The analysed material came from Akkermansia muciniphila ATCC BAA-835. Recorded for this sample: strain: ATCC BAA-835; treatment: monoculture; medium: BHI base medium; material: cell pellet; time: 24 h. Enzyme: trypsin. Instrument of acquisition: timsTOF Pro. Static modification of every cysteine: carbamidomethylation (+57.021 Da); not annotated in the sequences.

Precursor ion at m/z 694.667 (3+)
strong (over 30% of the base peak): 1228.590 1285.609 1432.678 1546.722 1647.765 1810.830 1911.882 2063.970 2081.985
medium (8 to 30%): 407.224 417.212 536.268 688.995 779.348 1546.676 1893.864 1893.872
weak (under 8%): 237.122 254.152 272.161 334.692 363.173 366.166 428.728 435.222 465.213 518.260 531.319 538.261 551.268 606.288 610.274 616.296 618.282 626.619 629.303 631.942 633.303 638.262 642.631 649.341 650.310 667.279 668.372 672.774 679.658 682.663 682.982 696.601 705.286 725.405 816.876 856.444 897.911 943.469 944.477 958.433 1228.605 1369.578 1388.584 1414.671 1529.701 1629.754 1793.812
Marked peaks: y(5) 531.319, y(6) +H 668.372, y(6)^2 334.692, y(7) +G 725.405, y(8) +M 856.444, y(8)^2 428.728, y(9) +S 943.469, y(12) +PGM 1228.590, y(13) +G 1285.609, y(14) +F 1432.678, y(15) +N 1546.722, y(16) +T 1647.765, y(17) +Y 1810.830, y(18) +T 1911.882, b(3) +GIT 272.161, b(4) +Y 435.222, b(5) +T 536.268, b(6) +N 650.310, y(12)-NH3^2 606.288, y(14)-H2O 1414.671, y(15)-NH3 1529.701, y(16)-H2O 1629.754, y(17)-NH3 1793.812, y(18)-H2O 1893.872, b(3)-H2O 254.152, b(4)-H2O 417.212, b(5)-H2O 518.260, parent-NH3^3 688.995, parent 2081.985, internal TYT 366.166
Rank 1: GITYTNFGPGMSMGHSVVAR 99%
Molecular formula: C90H140N26O27S2 | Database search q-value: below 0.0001 | Protein match: Meso-diaminopimelate D-dehydrogenase (Amuc_0581, B2UPE1) | Precursor neutral mass: 2080.979 Da